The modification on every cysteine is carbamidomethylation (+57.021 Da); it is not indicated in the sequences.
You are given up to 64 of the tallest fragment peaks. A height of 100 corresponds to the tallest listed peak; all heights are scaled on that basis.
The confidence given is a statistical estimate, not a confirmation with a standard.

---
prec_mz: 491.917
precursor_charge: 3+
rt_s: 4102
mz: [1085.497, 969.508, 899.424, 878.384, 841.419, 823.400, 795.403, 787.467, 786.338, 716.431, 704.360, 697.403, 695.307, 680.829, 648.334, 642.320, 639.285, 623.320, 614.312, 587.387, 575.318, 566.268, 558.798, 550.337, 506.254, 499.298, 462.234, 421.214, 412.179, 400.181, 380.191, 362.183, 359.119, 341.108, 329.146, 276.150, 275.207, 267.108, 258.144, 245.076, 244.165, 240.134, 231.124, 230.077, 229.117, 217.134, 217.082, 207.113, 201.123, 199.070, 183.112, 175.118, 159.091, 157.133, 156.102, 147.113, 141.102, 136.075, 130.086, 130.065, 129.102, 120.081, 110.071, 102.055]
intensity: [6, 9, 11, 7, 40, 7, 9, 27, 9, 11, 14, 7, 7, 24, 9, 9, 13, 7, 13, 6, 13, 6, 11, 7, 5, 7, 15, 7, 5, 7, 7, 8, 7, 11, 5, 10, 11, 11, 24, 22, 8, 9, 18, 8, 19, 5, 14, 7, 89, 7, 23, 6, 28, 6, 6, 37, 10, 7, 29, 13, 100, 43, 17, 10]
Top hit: LDEFKHELWEK
Reliability: confident
Mods: none
Molecular formula: C69H100N16O20
Monoisotopic mass: 1472.7300 Da
Explained intensity: 65%
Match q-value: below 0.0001
Protein: Glycogen [starch] synthase (MEDL_19582, A0A8S3RBC4)
Observed mass: 1472.729 Da
Annotated peaks: 129.102 = y1-H2O | 201.123 = a2 | 120.081 = F immonium | 841.419 = y6 | 147.113 = y1 | 130.086 = y1-NH3 | 159.091 = W immonium | 258.144 = y2-H2O | 680.829 = y10^2 | 245.076 = int DE | 229.117 = b2 | 110.071 = H immonium | 462.234 = y3 | 704.360 = y5 | 217.082 = int DE-CO | 614.312 = y9-H2O^2 | 575.318 = y4 | 267.108 = int HE | 558.798 = y8^2 | 899.424 = b7 | 102.055 = E immonium | 969.508 = y7 | 362.183 = int HEL-H2O | 421.214 = y6^2 | 623.320 = y9^2 | 380.191 = int HEL | 566.268 = int HELW

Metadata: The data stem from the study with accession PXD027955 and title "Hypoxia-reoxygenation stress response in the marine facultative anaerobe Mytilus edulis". The sample is from Mytilus edulis. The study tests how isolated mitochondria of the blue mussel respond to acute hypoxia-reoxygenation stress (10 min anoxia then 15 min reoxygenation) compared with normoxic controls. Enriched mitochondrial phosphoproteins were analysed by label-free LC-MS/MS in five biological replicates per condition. Sample conditions: material: digestive gland mitochondria; extract: phosphoprotein enrichment; treatment: normoxic control. Cleaved with trypsin. The mass spectrometer used for acquisition was Q Exactive.